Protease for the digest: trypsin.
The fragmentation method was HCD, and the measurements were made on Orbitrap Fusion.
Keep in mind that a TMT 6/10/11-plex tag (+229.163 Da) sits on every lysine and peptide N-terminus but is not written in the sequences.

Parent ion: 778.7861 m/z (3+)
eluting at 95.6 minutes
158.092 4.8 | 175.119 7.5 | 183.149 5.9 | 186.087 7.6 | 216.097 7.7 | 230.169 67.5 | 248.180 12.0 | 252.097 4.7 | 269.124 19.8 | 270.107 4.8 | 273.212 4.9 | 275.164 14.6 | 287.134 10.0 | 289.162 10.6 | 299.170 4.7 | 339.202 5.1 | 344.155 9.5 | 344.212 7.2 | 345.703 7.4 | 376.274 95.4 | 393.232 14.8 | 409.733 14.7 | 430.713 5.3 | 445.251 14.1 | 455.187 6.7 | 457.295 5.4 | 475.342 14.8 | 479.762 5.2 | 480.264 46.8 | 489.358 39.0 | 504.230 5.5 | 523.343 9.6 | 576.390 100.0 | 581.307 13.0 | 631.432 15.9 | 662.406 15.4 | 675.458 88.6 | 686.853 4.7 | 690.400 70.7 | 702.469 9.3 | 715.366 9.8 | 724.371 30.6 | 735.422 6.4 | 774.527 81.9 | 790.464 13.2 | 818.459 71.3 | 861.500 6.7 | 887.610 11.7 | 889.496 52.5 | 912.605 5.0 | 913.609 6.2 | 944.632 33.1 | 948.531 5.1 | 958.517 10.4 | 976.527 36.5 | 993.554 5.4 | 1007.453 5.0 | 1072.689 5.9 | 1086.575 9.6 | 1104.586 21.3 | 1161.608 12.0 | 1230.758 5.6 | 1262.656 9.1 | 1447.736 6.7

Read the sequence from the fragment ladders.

With m/z 778.7861 and charge 3+, the precursor has a neutral mass of 2333.336 Da.

y series, reading in from the C-terminus, initial value water plus a proton (19.018):
y1 376.274: +357.256 = K(+229.16)
y2 489.358: +113.084 = L/I
y3 576.390: +87.032 = S
y4 675.458: +99.068 = V
y5 774.527: +99.069 = V
y6 887.610: +113.083 = L/I
y7 944.632: +57.022 = G
y8 1072.689: +128.057 = Q
y10 1230.758: +158.069 = possibly A + S, or G + T (order not shown)
MH+ - last y ion: 1103.59 = an unassigned stretch

For the b series, read from the N-terminus and start from a proton (1.007):
b1 393.232: +392.225 = Y with the terminal +229.16
b2 480.264: +87.032 = S
b4 690.400: +210.136 = possibly L/I + P (order not shown)
b5 818.459: +128.059 = Q
b6 889.496: +71.037 = A
b7 976.527: +87.031 = S
b8 1104.586: +128.059 = Q
b9 1161.608: +57.022 = G
b10 1262.656: +101.048 = T
b12 1447.736: +185.080 = possibly A + N, or G + Q (order not shown)

Together the steps give YS[gap 210.136]QASQGTQGLVVSLK, with each open stretch written as its mass. Mass does not tell L from I, so L stands for either.

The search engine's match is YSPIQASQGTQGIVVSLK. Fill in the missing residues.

210.136: PI, 210.137 by calculation
Its calculated mass is 2333.336 Da, and the precursor gives 2333.336.

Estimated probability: 99%
Ion assignments: internal-QG-CO 158.092, internal-QG 186.087, internal-SQ 216.097, tag ion 230.169, internal-QAS-H2O 269.124, internal-QAS 287.134, internal-QGI 299.170, internal-PIQ 339.202, internal-ASQG 344.155, y1 376.274, b1 393.232, b2 480.264, y2 489.358, y3 576.390, a4 662.406, y4 675.458, b4 690.400, y5 774.527, a5 790.464, b5 818.459, a6 861.500, y6 887.610, b6 889.496, y7 944.632, a7 948.531, b7-H2O 958.517, b7 976.527, y8 1072.689, b8-H2O 1086.575, b8 1104.586, b9 1161.608, y10 1230.758, b10 1262.656, b12 1447.736